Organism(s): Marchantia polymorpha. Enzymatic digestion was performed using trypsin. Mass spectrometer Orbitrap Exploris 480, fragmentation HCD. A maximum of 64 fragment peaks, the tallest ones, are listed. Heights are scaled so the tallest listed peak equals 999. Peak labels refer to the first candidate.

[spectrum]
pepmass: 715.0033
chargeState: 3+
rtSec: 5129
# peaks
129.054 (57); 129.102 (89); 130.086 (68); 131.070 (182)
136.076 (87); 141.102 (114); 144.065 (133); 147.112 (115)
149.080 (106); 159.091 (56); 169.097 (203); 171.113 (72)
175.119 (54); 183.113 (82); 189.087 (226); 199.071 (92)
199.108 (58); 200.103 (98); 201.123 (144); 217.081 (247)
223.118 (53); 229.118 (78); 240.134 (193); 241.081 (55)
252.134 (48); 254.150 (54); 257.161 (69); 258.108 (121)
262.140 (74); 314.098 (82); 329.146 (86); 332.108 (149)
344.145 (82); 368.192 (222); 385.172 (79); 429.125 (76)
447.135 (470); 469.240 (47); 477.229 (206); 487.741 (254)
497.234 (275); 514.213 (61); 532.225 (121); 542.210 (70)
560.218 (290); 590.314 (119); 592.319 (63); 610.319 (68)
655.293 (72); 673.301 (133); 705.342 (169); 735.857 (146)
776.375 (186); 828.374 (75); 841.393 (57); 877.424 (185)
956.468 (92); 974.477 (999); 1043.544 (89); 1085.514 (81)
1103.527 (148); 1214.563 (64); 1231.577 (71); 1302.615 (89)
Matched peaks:
mz,ion
147.112,y1
262.140,y2
477.229,y4
590.314,y5
705.342,y6
776.375,y7
877.424,y8
974.477,y9
487.741,y9^2+
1103.527,y10
1231.577,y11
1302.615,y12
735.857,y14^2+
217.081,b2
332.108,b3
447.135,b4
560.218,b5
673.301,b6
841.393,b8
129.102,y1-18
130.086,y1-17
956.468,y9-18
1085.514,y10-18
199.071,b2-18
314.098,b3-18
429.125,b4-18
542.210,b5-18
655.293,b6-18
189.087,a2
532.225,a5
141.102,int PA-28
169.097,int PA
171.113,int PT-28
183.113,int LS-18
199.108,int PT
200.103,int AQ
201.123,int LS
229.118,int DI
240.134,int PAA
258.108,int QE
329.146,int AQE
344.145,int DDI
368.192,int PAAQ
385.172,int PTAD
497.234,int PAAQE
Top hit: DTDDILPAAQEPTADLSQDK (prob. 0.99)
Modified residues: none
Chemical formula: C89H143N23O38
Explained intensity: 83%
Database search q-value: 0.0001
Order not fixed by the main ion series: D1-T2, P7-A8, S17-Q18